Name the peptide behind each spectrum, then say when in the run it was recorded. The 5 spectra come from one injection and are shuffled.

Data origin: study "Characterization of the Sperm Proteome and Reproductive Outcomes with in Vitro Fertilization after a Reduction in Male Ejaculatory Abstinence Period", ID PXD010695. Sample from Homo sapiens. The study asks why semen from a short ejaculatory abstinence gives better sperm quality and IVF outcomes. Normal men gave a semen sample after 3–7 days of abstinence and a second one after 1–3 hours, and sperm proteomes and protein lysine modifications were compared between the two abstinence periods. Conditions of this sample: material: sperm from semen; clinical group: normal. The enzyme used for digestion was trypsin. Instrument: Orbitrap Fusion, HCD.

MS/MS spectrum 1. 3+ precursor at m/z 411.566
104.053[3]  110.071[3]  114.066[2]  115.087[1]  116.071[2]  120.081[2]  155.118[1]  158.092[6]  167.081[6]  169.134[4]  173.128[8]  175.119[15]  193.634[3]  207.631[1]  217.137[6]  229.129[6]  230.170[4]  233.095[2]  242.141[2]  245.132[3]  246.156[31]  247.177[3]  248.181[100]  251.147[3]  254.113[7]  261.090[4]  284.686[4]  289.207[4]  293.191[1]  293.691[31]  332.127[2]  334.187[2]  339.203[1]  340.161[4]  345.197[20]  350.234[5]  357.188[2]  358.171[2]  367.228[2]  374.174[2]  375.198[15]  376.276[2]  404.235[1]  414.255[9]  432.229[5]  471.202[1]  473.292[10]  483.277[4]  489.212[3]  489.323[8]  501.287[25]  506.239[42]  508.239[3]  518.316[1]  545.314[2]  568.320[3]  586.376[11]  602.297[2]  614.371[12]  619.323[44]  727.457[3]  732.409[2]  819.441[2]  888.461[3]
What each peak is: 619.323 (y5+) | 506.239 (y4+) | 246.156 (y2+) | 501.287 (b3+) | 175.119 (y1+) | 375.198 (y3+) | 614.371 (b4+) | 586.376 (a4+) | 473.292 (a3+) | 414.255 (b2+) | 158.092 (y1-NH3+) | 229.129 (y2-NH3+) | 217.137 (int(LM-CO)) | 261.090 (int(ME)) | 483.277 (b3-H2O+) | 230.170 (cleaved tag) | 245.132 (int(LM)) | 888.461 (y8-H2O+) | 489.212 (y4-NH3+) | 727.457 (b5+) | 104.053 (Imm-M) | 358.171 (y3-NH3+) | 233.095 (int(ME-CO)) | 819.441 (y7+) | 602.297 (y5-NH3+) | 332.127 (int(MEA)) | 357.188 (y3-H2O+) | 732.409 (y6+) | 374.174 (int(LME))
Shortlist:
#1 (tmt)-PSSILMEAR [very high]
tR = 17.1 min

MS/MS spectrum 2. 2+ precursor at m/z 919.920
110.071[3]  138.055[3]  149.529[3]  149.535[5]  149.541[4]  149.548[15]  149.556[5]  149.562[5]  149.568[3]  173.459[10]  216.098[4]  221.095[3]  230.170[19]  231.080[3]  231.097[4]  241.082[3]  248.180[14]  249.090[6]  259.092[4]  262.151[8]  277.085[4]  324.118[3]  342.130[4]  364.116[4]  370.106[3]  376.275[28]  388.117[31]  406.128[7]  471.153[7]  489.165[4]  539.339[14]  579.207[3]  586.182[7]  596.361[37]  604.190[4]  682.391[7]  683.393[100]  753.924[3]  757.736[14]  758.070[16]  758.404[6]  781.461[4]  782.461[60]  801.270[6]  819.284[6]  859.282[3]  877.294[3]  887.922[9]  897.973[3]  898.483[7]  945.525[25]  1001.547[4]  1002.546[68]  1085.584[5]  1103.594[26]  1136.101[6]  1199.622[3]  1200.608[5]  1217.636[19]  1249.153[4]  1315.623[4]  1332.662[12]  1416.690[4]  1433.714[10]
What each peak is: 683.393 (y4+) | 1002.546 (y7+) | 782.461 (y5+) | 596.361 (y3+) | 388.117 (b3-H2O+) | 376.275 (y1+) | 1103.594 (y8+) | 945.525 (y6+) | 1217.636 (y9+) | 230.170 (cleaved tag) | 539.339 (y2+) | 1332.662 (y10+) | 1433.714 (y11+) | 887.922 (precursor-CH4SO++) | 406.128 (b3+) | 249.090 (int(M(ox)T)) | 819.284 (b7-H2O+) | 1085.584 (y8-H2O+) | 1200.608 (y9-NH3+) | 216.098 (int(NT)) | 604.190 (b5-H2O+) | 259.092 (b2+) | 364.116 (int(M(ox)TD)) | 231.097 (a2+) | 342.130 (b3-CH4SO+) | 277.085 (int(EM(ox))) | 489.165 (b4-H2O+) | 1416.690 (y11-NH3+) | 1199.622 (y9-H2O+) | 231.080 (int(M(ox)T-H2O)) | 877.294 (b8-NH3+) | 241.082 (b2-H2O+) | 221.095 (int(M(ox)T-CO))
Shortlist:
#1 EEM(ox)TDNTGYVSGYK(tmt) [very high]
tR = 17.4 min

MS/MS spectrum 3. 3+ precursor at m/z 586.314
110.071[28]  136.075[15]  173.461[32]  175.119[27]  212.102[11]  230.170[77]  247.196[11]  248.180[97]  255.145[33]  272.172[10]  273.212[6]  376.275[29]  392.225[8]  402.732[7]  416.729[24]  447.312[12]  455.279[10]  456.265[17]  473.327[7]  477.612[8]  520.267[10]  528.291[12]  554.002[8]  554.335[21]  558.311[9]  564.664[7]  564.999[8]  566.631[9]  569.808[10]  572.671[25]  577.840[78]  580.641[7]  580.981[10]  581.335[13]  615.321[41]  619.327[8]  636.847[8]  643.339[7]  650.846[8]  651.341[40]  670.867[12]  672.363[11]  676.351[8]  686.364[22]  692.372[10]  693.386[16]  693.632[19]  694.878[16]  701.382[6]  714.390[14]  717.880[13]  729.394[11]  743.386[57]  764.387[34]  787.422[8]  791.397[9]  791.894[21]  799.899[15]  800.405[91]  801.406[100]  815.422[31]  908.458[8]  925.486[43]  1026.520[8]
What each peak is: 230.170 (cleaved tag) | 743.386 (b12++) | 925.486 (y9+) | 615.321 (y6+) | 651.341 (y12++) | 255.145 (y2-NH3+) | 815.422 (b5-NH3+) | 175.119 (y1+) | 416.729 (b5++) | 686.364 (b11++) | 456.265 (b2+) | 136.075 (Imm-Y) | 714.390 (y7+) | 528.291 (y5+) | 569.808 (y11++) | 580.981 (precursor-NH3+++ iso1) | 272.172 (y2+) | 676.351 (b4+) | 650.846 (b10++) | 1026.520 (b7-NH3+) | 619.327 (b3+) | 908.458 (y9-NH3+) | 580.641 (precursor-NH3+++)
Shortlist:
#1 (tmt)-PEYGRPNVSAANPR [very high]
tR = 14.1 min

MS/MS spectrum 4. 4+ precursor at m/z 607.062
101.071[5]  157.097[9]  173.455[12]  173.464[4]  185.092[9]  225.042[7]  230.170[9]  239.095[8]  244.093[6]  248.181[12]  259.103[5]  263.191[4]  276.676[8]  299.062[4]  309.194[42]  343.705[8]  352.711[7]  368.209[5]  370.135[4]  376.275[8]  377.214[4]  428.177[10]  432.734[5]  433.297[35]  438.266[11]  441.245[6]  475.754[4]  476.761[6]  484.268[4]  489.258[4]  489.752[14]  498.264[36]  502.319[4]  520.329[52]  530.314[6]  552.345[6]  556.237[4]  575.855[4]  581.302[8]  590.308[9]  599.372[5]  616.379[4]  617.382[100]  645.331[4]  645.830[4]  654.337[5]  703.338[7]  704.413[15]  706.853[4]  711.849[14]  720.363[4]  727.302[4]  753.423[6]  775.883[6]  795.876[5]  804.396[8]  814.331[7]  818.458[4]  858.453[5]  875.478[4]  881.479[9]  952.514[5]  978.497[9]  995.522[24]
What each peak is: 617.382 (y4+) | 520.329 (y3+) | 309.194 (y4++) | 498.264 (b7++) | 433.297 (y2+) | 995.522 (b7+) | 704.413 (y5+) | 711.849 (b11++) | 489.752 (b7-NH3++) | 438.266 (b2+) | 428.177 (int(PSQD)) | 157.097 (int(PS-CO)) | 185.092 (int(PS)) | 881.479 (b6+) | 978.497 (b7-NH3+) | 230.170 (cleaved tag) | 590.308 (b9++) | 581.302 (b9-H2O++) | 343.705 (y5-H2O++) | 376.275 (y1+) | 804.396 (b13++) | 703.338 (b11-NH3++) | 352.711 (y5++) | 775.883 (b12++) | 441.245 (b6++) | 753.423 (b5+) | 244.093 (int(QD)) | 368.209 (b5-H2O++) | 599.372 (y4-H2O+) | 858.453 (y7-NH3+) | 101.071 (Imm-Q) | 795.876 (b13-NH3++) | 259.103 (int(GNS)) | 432.734 (b6-NH3++) | 654.337 (b10++) | 502.319 (y3-H2O+) | 489.258 (b7-H2O++) | 556.237 (int(PSQDQ)) | 875.478 (y7+) | 645.830 (b10-H2O++ iso1) | 818.458 (y6+) | 377.214 (b5++) | 645.331 (b10-H2O++) | 706.853 (y12-H2O++)
Shortlist:
#1 (tmt)-AHR(cit)GTQNPSQDQGNSPSGK(tmt) [high]
tR = 9.3 min

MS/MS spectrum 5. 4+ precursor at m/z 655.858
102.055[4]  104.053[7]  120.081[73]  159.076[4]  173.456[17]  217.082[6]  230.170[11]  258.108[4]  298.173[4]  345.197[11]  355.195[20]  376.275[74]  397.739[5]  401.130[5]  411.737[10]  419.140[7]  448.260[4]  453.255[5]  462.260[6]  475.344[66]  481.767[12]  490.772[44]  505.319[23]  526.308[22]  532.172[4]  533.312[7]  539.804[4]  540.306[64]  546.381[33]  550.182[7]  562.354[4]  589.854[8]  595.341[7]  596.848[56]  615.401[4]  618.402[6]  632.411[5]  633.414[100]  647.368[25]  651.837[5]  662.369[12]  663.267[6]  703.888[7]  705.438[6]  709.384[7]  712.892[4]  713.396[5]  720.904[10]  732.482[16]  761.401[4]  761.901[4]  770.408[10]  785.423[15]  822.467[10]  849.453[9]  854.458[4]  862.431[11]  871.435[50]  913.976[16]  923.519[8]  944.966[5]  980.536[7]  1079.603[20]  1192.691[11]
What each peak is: 633.414 (y4+) | 376.275 (y1+) | 120.081 (Imm-F) | 475.344 (y2+) | 540.306 (b8++) | 596.848 (b9++) | 871.435 (b14++) | 490.772 (b7++) | 546.381 (y3+) | 1079.603 (b8+) | 355.195 (b4++) | 732.482 (y5+) | 481.767 (b7-H2O++) | 662.369 (b10++) | 345.197 (b1+) | 1192.691 (b9+) | 862.431 (b14-H2O++) | 230.170 (cleaved tag) | 411.737 (b5++) | 822.467 (b5+) | 770.408 (b12++) | 849.453 (y14++) | 923.519 (b6+) | 595.341 (b3+) | 703.888 (b11-H2O++) | 980.536 (b7+) | 419.140 (int(TDSD)) | 104.053 (Imm-M) | 709.384 (b4+) | 462.260 (b6++) | 217.082 (int(TD)) | 453.255 (b6-H2O++) | 944.966 (b15++) | 713.396 (b11++ iso1) | 761.901 (b12-H2O++ iso1) | 615.401 (y4-H2O+) | 159.076 (int(TG)) | 298.173 (b3++) | 761.401 (b12-H2O++) | 712.892 (b11++)
Shortlist:
#1 (tmt)-N(deam)LHNITGVLMTDSDFVSAVK(tmt) [very high]
tR = 35.1 min